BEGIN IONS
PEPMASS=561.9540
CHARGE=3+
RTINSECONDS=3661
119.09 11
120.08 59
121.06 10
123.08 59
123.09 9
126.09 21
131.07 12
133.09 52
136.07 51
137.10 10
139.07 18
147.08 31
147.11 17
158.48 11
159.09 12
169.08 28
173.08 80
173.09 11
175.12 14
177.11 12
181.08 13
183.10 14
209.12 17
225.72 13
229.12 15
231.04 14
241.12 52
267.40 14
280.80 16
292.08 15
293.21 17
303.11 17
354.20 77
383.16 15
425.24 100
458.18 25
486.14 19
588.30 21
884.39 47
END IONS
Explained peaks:
- y1 +K, 147.11
- y8, 884.39
- b1 +(+26)-V, 126.09
- b2 +D, 241.12
- b3 +I, 354.20
- b4 +A, 425.24
- b5 +Y, 588.30
- internal-DI, 229.12
- imm(F), 120.08
- imm(Y), 136.07
Best candidate: (+26)-VDIAYVIDSSFDSVK - good
Calculated monoisotopic mass: 1682.8403 Da
Share of listed intensity explained: 44%
Bond coverage: 7 of 14
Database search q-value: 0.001
Protein: Apolipophorins (apolpp, Q9V496)
Organism: Drosophila melanogaster
Measured neutral mass: 1682.840 Da

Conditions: organism=Drosophila melanogaster. Sample details: material: larval hemolymph; genotype: fat body Mgat2-V5-TurboID (Golgi-targeted); treatment: wing disc ablation. The digesting enzyme was trypsin. The measurements used Q Exactive as the mass spectrometer and HCD for fragmentation.